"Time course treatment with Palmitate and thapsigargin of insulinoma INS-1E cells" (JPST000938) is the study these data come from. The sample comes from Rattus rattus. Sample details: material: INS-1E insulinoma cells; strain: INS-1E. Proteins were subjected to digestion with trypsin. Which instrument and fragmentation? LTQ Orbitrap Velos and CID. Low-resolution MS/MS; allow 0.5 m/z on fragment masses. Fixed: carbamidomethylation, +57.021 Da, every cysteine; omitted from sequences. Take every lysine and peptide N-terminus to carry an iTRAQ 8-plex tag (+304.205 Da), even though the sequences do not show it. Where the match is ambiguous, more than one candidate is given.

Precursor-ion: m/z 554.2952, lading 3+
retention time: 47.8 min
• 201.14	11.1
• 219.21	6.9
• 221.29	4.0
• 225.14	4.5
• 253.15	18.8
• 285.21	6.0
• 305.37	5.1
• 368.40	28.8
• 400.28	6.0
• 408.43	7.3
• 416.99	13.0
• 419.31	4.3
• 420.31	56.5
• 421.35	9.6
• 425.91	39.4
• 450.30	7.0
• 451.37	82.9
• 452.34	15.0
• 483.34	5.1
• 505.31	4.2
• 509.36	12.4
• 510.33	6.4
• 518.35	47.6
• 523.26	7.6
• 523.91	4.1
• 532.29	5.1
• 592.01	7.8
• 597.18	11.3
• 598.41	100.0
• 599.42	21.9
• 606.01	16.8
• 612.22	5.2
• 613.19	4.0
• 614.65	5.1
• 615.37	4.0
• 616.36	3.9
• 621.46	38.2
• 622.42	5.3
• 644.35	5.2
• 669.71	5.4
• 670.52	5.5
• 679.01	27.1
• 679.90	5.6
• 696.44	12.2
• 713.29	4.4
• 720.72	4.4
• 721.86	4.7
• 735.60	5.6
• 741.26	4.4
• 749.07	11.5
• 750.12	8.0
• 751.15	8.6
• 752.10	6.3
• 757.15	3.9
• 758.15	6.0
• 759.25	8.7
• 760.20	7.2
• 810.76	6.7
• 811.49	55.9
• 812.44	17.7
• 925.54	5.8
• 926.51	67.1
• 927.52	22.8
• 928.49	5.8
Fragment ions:
mz,ion
451.37,y1
598.41,y2
735.60,y3
368.40,y3++
425.91,y4++
483.34,y5++
621.46,y7++
420.31,b1
696.44,b3
811.49,b4
926.51,b5
532.29,b6++
606.01,b7++
416.99,y4-H2O++
505.31,a2
421.35,b1 iso1
452.34,y1 iso1
599.42,y2 iso1
812.44,b4 iso1
927.52,b5 iso1
Best match: DLYDDHFK (prob. 99%)
Formula: C62[13C]14H113N17[15N]2O22 | Calculated mass: 1659.8718 Da | Precursor error: -4.8 ppm | Explained intensity: 64% | Backbone bonds with an ion: 6 of 7 | Observed mass: 1659.864 Da | Stretches of unproven order: L2-Y3